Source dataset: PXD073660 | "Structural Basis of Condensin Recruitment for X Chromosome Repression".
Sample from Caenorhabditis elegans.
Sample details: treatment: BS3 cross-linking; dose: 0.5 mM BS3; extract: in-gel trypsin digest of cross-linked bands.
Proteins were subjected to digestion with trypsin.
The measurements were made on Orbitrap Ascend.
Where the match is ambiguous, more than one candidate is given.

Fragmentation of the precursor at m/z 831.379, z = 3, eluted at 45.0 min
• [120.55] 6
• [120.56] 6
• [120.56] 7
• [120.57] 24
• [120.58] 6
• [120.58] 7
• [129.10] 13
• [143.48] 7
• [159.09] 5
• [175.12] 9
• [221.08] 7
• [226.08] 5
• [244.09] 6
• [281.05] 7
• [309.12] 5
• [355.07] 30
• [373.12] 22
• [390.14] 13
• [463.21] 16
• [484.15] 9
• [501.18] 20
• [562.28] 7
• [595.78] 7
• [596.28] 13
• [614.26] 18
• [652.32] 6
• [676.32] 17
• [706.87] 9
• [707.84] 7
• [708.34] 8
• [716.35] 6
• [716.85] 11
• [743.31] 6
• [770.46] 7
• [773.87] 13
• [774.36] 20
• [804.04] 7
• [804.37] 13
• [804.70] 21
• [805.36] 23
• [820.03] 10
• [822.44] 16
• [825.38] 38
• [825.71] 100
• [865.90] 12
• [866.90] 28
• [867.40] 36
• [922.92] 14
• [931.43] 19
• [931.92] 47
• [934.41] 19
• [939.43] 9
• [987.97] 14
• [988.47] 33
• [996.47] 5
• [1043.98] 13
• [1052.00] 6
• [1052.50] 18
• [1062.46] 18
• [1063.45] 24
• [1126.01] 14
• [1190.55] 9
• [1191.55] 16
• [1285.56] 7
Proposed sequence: QNM[+15.9949]QLEWDQLKEQENVC[+57.0215]QR 0.98
PTMs: oxidation on M3 and carbamidomethylation on C17
Calculated mass: 2491.1220 Da
Cleavages seen: 14 of 18
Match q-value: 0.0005
Taxon: Caenorhabditis elegans
Measured neutral mass: 2491.115 Da
Order not shown by the fragments: Q1-M3, E12-Q13, C17-Q18
Assigned peaks: p-NH3^3+ (825.71), p-H2O^3+ (825.38), y13^2+ 13C (867.40), y13^2+ (866.90), y6 (805.36), b3-NH3 (373.12), b4-NH3 (501.18), y14^2+ (931.43), y8 (1062.46), b5-NH3 (614.26), y5 (676.32), y3 (463.21), y15^2+ (987.97), y14-NH3^2+ (922.92), y12^2+ (773.87), b3 (390.14), y1 (175.12), y9 (1190.55), y11-NH3^2+ 13C (708.34), y11-NH3^2+ (707.84), y4 (562.28), b10-NH3 (1285.56), y9^2+ (595.78), y16^2+ (1052.00), y10^2+ (652.32), y11^2+ (716.35), b6-NH3 (743.31), internal DQ (244.09), W immonium (159.09), b2-NH3 (226.08)